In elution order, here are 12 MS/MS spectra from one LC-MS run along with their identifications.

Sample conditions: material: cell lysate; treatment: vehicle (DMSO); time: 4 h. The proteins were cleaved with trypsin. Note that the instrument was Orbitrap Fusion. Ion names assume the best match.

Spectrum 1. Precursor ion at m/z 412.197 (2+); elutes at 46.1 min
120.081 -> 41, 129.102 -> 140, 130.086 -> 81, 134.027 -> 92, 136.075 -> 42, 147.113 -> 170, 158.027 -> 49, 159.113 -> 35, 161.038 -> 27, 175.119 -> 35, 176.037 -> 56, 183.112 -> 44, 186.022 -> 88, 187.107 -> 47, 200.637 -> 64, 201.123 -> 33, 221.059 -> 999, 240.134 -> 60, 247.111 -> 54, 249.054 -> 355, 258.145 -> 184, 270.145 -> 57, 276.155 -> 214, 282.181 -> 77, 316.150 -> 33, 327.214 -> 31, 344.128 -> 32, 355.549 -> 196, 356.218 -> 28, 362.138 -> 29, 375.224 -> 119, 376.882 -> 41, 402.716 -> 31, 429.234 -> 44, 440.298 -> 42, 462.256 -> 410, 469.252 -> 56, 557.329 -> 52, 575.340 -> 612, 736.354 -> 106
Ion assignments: [(147.113, "y1 +K"), (276.155, "y2 +E"), (375.224, "y3 +V"), (462.256, "y4 +S"), (575.340, "y5 +L"), (736.354, "y6 +C[+58.0055]"), (249.054, "b2 +SC[+58.0055]"), (362.138, "b3 +L"), (129.102, "y1-18"), (130.086, "y1-17"), (258.145, "y2-18"), (557.329, "y5-18"), (344.128, "b3-18"), (221.059, "a2"), (159.113, "SV-28 internal"), (183.112, "LS-18 internal"), (187.107, "SV internal"), (201.123, "LS internal"), (316.150, "SVE internal"), (429.234, "LSVE internal")]
Sequence: SC[+58.0055]LSVEK
Conf.: probable, 90%
Measured neutral mass: 822.379 Da

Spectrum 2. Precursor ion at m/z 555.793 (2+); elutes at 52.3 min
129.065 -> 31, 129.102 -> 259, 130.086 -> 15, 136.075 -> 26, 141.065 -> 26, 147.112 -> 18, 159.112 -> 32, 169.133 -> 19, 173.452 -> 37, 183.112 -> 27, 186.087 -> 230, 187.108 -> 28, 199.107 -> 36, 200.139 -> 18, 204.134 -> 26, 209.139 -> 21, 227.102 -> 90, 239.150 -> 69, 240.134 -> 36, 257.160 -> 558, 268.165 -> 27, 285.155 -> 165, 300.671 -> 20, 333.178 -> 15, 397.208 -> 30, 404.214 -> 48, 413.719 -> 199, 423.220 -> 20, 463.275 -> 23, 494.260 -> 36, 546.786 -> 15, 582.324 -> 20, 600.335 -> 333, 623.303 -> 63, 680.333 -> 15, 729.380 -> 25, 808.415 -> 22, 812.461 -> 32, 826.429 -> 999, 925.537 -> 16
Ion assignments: [(147.112, "y1 +K"), (204.134, "y2 +G"), (333.178, "y3 +E"), (404.214, "y4 +A"), (600.335, "y6 +PV"), (300.671, "y6^2"), (729.380, "y7 +E"), (826.429, "y8 +P"), (413.719, "y8^2"), (129.065, "b2 +GA"), (186.087, "b3 +G"), (285.155, "b4 +V"), (129.102, "y1-18"), (130.086, "y1-17"), (187.108, "y2-17"), (582.324, "y6-18"), (808.415, "y8-18"), (257.160, "a4"), (546.786, "p-18^2"), (199.107, "PE-28 internal"), (227.102, "PE internal"), (268.165, "PVA internal"), (397.208, "EPVA internal"), (423.220, "VPEP internal"), (494.260, "PEPVA internal"), (623.303, "PEPVAE internal")]
Sequence: GAGVPEPVAEGK
Conf.: confident, 99%
Formula: C48H79N13O17; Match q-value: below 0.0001; Measured neutral mass: 1109.571 Da

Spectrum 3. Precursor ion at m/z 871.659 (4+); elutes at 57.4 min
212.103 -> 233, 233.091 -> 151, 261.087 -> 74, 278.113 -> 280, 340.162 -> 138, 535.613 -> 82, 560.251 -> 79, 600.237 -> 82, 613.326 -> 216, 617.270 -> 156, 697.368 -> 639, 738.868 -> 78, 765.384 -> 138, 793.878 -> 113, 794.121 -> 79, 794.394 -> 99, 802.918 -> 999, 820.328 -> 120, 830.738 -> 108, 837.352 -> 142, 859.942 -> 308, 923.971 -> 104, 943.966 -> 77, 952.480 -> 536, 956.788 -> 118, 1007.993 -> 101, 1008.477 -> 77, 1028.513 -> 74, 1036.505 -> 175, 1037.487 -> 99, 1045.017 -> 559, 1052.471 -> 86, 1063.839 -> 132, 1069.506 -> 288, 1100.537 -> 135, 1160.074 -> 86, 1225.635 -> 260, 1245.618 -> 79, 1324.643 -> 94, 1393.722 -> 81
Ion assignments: [(1225.635, "y11"), (613.326, "y11^2"), (1393.722, "y13 +PA"), (697.368, "y13^2"), (802.918, "y15^2 +PN"), (535.613, "y15^3"), (859.942, "y16^2 +N"), (923.971, "y17^2 +Q"), (952.480, "y18^2 +G"), (1045.017, "y20^2 +GQ"), (1069.506, "y31^3"), (278.113, "b2 +YN"), (617.270, "b5 +PNQ"), (837.352, "b7 +GY"), (943.966, "y18-17^2"), (1007.993, "y19-17^2"), (1036.505, "y20-17^2"), (1100.537, "y21-17^2"), (261.087, "b2-17"), (600.237, "b5-17"), (820.328, "b7-17"), (212.103, "NP internal"), (340.162, "PNQ internal")]
Sequence: YNPNQGYSAGNTQGQGQNPNPAPTHSFRPAANK
Conf.: probable, 90%
Formula: C148H219N49O50; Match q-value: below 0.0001; Measured neutral mass: 3482.607 Da

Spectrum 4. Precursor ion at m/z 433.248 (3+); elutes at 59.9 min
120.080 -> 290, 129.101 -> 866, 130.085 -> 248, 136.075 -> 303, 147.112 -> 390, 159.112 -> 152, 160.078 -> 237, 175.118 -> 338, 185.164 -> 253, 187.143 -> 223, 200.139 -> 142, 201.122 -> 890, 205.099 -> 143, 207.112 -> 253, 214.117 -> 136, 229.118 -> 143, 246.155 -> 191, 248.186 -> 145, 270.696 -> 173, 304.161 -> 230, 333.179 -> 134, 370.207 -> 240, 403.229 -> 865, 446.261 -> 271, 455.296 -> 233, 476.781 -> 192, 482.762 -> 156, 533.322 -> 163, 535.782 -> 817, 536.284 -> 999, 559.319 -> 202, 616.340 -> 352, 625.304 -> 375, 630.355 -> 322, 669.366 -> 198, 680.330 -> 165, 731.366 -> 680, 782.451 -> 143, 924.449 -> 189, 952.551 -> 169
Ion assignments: [(147.112, "y1 +K"), (669.366, "y6"), (782.451, "y7 +I"), (952.551, "y9 +GL"), (476.781, "y9^2"), (533.322, "y10^2 +I"), (129.101, "y1-18"), (130.085, "y1-17"), (205.099, "a2")]
Sequence: MTIGLIAHDAKK
Conf.: probable, 90%
Formula: C57H100N16O16S; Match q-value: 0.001; Measured neutral mass: 1296.722 Da

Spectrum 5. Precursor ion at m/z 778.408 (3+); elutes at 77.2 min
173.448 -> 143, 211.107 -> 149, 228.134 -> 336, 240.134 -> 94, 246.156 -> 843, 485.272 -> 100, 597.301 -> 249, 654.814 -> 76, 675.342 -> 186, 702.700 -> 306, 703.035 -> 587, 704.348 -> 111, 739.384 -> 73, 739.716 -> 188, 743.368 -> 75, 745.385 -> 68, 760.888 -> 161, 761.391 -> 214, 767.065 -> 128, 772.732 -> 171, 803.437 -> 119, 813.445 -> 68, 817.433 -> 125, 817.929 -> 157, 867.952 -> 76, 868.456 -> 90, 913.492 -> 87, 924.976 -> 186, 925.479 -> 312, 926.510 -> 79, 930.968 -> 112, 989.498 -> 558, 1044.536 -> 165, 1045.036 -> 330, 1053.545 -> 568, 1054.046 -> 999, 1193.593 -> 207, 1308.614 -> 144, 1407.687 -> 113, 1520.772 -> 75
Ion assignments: [(246.156, "y2 +AR"), (675.342, "y6"), (803.437, "y7 +K"), (989.498, "y9 +GE"), (1193.593, "y11 +GF"), (597.301, "y11^2"), (1308.614, "y12 +D"), (654.814, "y12^2"), (1407.687, "y13 +V"), (704.348, "y13^2"), (1520.772, "y14 +I"), (760.888, "y14^2"), (817.433, "y15^2 +I"), (867.952, "y16^2 +T"), (924.976, "y17^2 +N"), (1053.545, "y19^2 +KE"), (702.700, "y19^3"), (745.385, "y20^3 +Q"), (228.134, "b2 +VQ"), (485.272, "b4 +KE"), (813.445, "b7 +NTI"), (1044.536, "b19^2"), (1045.036, "y19-17^2"), (211.107, "b2-17"), (772.732, "p-17^3"), (703.035, "y19^3 isotope"), (761.391, "y14^2 isotope"), (817.929, "y15^2 isotope"), (868.456, "y16^2 isotope"), (925.479, "y17^2 isotope"), (1054.046, "y19^2 isotope")]
Sequence: VQKENTIIVDGFGEKSNIDAR
Conf.: confident, 99%
Formula: C100H165N29O35; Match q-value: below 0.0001; Measured neutral mass: 2332.202 Da

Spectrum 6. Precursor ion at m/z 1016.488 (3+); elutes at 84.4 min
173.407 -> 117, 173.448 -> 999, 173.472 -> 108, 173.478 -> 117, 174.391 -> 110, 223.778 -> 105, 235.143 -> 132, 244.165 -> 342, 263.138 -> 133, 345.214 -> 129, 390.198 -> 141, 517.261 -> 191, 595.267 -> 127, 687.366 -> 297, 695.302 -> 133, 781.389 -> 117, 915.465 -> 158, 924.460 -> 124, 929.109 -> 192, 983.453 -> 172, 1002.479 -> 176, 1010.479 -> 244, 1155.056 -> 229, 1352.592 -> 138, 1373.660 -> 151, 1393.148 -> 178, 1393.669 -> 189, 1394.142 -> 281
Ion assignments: [(244.165, "y2 +PK"), (345.214, "y3 +T"), (517.261, "y5 +GD"), (687.366, "y7 +GI"), (915.465, "y9 +EV"), (1155.056, "y21^2"), (1393.148, "y26^2"), (929.109, "y26^3"), (263.138, "b2 +VY"), (1394.142, "b26-17^2"), (235.143, "a2"), (1010.479, "p-18^3"), (390.198, "SSSK internal")]
Sequence: VYSSSSKYEVASAEWTNDKEVGIGDTPK
Conf.: probable, 90%
Formula: C133H203N33O49; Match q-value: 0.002; Measured neutral mass: 3046.442 Da

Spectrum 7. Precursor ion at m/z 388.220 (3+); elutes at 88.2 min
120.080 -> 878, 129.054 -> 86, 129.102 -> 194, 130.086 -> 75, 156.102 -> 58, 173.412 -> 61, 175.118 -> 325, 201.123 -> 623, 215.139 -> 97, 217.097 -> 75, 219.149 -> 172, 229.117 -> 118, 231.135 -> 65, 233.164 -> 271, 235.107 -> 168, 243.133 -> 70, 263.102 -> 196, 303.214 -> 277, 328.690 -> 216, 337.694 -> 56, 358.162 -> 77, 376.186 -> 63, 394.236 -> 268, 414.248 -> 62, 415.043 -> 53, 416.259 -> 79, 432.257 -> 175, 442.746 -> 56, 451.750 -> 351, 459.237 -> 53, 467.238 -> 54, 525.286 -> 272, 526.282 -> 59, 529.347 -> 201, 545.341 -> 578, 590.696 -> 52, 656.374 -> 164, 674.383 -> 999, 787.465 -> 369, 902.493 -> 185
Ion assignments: [(175.118, "y1 +R"), (303.214, "y2 +K"), (432.257, "y3 +E"), (545.341, "y4 +L"), (674.383, "y5 +E"), (337.694, "y5^2"), (787.465, "y6 +I"), (394.236, "y6^2"), (902.493, "y7 +D"), (451.750, "y7^2"), (525.286, "y8^2 +F"), (376.186, "b3 +LFD"), (414.248, "y3-18"), (656.374, "y5-18"), (328.690, "y5-18^2"), (442.746, "y7-18^2"), (233.164, "a2"), (201.123, "DI-28 internal"), (215.139, "IE-28 internal"), (229.117, "DI internal"), (235.107, "FD-28 internal"), (243.133, "IE internal"), (263.102, "FD internal"), (358.162, "DIE internal"), (120.080, "immonium F")]
Sequence: LFDIELEKR
Conf.: confident, 99%
Formula: C53H87N13O16; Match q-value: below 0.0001; Measured neutral mass: 1161.638 Da

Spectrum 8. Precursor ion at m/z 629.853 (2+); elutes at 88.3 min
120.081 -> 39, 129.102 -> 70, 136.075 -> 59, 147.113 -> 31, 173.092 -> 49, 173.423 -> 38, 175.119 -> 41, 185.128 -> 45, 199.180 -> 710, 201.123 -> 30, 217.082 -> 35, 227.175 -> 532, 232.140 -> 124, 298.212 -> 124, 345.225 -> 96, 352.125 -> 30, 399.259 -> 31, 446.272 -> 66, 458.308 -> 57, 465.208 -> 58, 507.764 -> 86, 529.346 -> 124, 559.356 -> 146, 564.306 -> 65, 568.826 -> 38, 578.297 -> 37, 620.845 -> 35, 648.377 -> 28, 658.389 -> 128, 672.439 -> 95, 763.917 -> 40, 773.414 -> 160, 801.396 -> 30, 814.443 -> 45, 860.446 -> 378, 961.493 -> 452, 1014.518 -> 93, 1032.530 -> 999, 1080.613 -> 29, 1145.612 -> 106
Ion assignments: [(175.119, "y1 +R"), (232.140, "y2 +G"), (345.225, "y3 +L"), (458.308, "y4 +L"), (529.346, "y5 +A"), (658.389, "y6 +E"), (773.414, "y7 +D"), (860.446, "y8 +S"), (961.493, "y9 +T"), (1032.530, "y10 +A"), (1145.612, "y11 +L"), (227.175, "b2 +IL"), (298.212, "b3 +A"), (399.259, "b4 +T"), (801.396, "b8"), (1014.518, "y10-18"), (507.764, "y10-18^2"), (564.306, "y11-18^2"), (199.180, "a2"), (620.845, "p-18^2"), (173.092, "AT internal"), (185.128, "LA internal")]
Sequence: ILATSDEALLGR
Conf.: confident, 99%
Formula: C54H95N15O19; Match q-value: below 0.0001; Measured neutral mass: 1257.691 Da

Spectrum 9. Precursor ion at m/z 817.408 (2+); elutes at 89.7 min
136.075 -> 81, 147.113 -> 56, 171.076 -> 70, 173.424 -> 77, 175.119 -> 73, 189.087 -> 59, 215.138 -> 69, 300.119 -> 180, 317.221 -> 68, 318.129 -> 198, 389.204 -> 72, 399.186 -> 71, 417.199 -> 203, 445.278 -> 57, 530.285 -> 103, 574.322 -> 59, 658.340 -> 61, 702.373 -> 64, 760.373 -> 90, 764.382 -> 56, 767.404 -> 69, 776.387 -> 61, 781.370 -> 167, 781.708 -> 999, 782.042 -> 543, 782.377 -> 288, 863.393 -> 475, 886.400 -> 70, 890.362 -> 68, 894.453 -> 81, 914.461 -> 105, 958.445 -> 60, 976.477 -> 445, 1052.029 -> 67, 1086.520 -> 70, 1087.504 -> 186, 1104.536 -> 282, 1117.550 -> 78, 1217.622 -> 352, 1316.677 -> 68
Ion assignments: [(147.113, "y1 +K"), (317.221, "y3 +GI"), (445.278, "y4 +Q"), (574.322, "y5 +E"), (702.373, "y6 +Q"), (863.393, "y7 +C[+58.0055]"), (976.477, "y8 +I"), (1104.536, "y9 +Q"), (1217.622, "y10 +L"), (1316.677, "y11 +V"), (189.087, "b2 +ST"), (318.129, "b3 +E"), (417.199, "b4 +V"), (530.285, "b5 +L"), (658.340, "b6 +Q"), (1086.520, "y9-18"), (1087.504, "y9-17"), (171.076, "b2-18"), (300.119, "b3-18"), (399.186, "b4-18"), (389.204, "a4")]
Sequence: STEVLQIC[+58.0055]QEQGIK
Conf.: probable, 90%
Measured neutral mass: 1632.801 Da

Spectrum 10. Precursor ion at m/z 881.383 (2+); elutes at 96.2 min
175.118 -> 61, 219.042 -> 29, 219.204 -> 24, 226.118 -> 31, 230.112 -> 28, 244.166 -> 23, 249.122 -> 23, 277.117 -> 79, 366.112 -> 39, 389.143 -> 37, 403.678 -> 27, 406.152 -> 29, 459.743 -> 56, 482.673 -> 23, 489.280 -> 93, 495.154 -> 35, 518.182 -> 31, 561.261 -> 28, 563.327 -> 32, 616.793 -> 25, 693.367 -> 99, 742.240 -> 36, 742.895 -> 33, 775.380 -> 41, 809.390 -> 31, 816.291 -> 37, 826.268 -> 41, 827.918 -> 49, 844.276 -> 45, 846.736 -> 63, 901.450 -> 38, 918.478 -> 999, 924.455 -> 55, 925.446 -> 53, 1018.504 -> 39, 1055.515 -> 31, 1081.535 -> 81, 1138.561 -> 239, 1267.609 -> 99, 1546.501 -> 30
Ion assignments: [(175.118, "y1 +R"), (489.280, "y4 +SQV"), (693.367, "y6 +GF"), (918.478, "y8 +PQ"), (459.743, "y8^2"), (1081.535, "y9 +Y"), (1138.561, "y10 +G"), (1267.609, "y11 +E"), (219.042, "b2 +GC[+58.0055]"), (366.112, "b3 +F"), (495.154, "b4 +E"), (844.276, "b7 +EGY"), (901.450, "y8-17"), (826.268, "b7-18"), (816.291, "a7"), (226.118, "PQ internal"), (249.122, "FE-28 internal"), (277.117, "FE internal")]
Sequence: GC[+58.0055]FEEGYPQGFSQVR
Conf.: probable, 90%
Measured neutral mass: 1760.751 Da

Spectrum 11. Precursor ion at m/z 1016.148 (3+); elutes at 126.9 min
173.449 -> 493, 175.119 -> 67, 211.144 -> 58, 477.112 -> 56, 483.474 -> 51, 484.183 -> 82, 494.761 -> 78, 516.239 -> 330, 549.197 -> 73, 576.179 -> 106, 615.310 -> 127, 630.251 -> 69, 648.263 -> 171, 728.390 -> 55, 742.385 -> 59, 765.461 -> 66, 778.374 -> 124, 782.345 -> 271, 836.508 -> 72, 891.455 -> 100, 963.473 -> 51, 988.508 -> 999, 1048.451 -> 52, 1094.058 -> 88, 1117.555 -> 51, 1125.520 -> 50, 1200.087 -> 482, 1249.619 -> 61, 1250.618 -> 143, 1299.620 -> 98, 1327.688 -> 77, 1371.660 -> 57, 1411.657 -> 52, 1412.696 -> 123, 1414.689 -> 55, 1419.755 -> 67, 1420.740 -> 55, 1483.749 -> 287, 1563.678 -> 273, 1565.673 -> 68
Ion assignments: [(175.119, "y1 +R"), (516.239, "y4 +PED"), (615.310, "y5 +V"), (778.374, "y6 +Y"), (891.455, "y7 +L"), (988.508, "y8 +P"), (494.761, "y8^2"), (1563.678, "y13"), (782.345, "y13^2"), (1094.058, "y19^2"), (1200.087, "y21^2 +PD"), (1249.619, "y22^2 +V"), (549.197, "b5"), (648.263, "b6 +V"), (1299.620, "b12"), (1412.696, "b13 +L"), (1483.749, "b14 +A"), (742.385, "b14^2"), (630.251, "b6-18"), (1419.755, "b14-64"), (211.144, "PL internal"), (477.112, "PGC[+58.0055]C[+58.0055] internal"), (576.179, "PGC[+58.0055]C[+58.0055]V internal")]
Sequence: ASM[+15.9949]DQVPDGRLILAPGC[+58.0055]C[+58.0055]VPLYVPEDR
Conf.: probable, 90%
Measured neutral mass: 3045.422 Da

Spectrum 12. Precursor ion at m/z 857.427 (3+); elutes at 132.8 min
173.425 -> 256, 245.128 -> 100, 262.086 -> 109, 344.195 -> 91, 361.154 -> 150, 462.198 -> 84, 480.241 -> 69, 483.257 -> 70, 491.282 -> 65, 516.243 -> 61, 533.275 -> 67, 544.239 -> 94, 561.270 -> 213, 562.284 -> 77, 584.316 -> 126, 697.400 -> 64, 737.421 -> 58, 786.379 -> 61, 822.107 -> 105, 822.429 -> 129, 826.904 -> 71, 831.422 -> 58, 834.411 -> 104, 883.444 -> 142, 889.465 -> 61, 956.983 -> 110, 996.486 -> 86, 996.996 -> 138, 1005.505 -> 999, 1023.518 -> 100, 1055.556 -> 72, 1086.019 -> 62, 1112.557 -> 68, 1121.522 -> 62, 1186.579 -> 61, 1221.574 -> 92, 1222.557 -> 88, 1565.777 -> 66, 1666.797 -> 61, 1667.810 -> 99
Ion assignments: [(491.282, "y4"), (737.421, "y6 +FV"), (1565.777, "y14"), (1666.797, "y15 +T"), (883.444, "y16^2 +V"), (956.983, "y17^2 +F"), (462.198, "b4"), (561.270, "b5 +V"), (1005.505, "b9"), (996.486, "y18-18^2"), (996.996, "y18-17^2"), (544.239, "b5-17"), (533.275, "a5"), (245.128, "PF internal"), (262.086, "M[+15.9949]N internal"), (344.195, "VPF internal"), (361.154, "M[+15.9949]NV internal"), (1667.810, "y15 isotope")]
Sequence: SLM[+15.9949]NVPFVTGDDELDALFVKESK
Conf.: probable, 90%
Formula: C114H180N26O39S; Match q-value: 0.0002; Measured neutral mass: 2569.259 Da